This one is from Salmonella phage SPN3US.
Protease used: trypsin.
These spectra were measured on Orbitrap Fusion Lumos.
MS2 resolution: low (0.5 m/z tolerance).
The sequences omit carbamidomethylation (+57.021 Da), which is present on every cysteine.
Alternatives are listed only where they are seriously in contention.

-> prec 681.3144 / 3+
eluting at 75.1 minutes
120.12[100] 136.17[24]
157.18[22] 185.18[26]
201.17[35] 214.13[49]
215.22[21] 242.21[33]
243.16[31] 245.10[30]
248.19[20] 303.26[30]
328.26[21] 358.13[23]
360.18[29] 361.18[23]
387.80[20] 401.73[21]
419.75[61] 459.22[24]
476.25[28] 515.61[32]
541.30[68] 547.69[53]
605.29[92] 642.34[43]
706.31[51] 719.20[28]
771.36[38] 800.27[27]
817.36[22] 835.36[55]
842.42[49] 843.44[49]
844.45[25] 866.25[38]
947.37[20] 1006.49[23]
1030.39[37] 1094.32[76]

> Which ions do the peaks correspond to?
248.19 [y2 +TK], 361.18 [y3 +L], 605.29 [y5 +PM(ox)], 303.26 [y5^2], 706.31 [y6 +T], 835.36 [y7 +E], 719.20 [b6], 360.18 [b6^2], 866.25 [b7 +F], 1094.32 [b9 +LD], 547.69 [b9^2], 817.36 [y7-H2O or y14^2], 120.12 [F immonium]

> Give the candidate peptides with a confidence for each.
1. FM(ox)DDHGFLDIETPM(ox)LTK (0.99)

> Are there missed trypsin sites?
Missed cleavages: none.

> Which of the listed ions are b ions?
b6, b7 and b9.